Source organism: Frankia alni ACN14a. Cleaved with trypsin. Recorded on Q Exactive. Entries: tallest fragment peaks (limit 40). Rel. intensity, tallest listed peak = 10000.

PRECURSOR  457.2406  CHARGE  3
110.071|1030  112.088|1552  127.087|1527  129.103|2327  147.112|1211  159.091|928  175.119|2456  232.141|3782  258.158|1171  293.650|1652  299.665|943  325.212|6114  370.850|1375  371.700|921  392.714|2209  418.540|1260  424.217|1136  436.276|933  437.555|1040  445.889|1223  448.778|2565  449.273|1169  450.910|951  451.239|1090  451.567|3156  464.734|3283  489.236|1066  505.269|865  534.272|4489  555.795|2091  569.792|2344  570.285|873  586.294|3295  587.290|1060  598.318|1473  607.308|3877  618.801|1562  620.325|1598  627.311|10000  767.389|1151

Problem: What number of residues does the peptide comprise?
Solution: 11 residues long.

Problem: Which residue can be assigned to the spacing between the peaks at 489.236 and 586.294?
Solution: The separation is 97.058, consistent with proline (P) at residue mass 97.053.

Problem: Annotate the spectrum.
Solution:
m/z 175.119: y1 +R
m/z 232.141: y2 +G
m/z 489.236: y4 +QE
m/z 586.294: y5 +P
m/z 293.650: y5(2+)
m/z 371.700: y6(2+) +R
m/z 464.734: y8(2+) +GE
m/z 424.217: y10(3+) +WR
m/z 392.714: b6(2+)
m/z 505.269: b8(2+) +PQ
m/z 569.792: b9(2+) +E
m/z 534.272: y9-NH3(2+)
m/z 627.311: y10-NH3(2+)
m/z 767.389: b6-NH3
m/z 258.158: a2
m/z 451.239: p-H2O(3+)
m/z 451.567: p-NH3(3+)
m/z 112.088: imm R-NH3
m/z 159.091: imm W

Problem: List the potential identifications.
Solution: VWRGERPQEGR (0.99)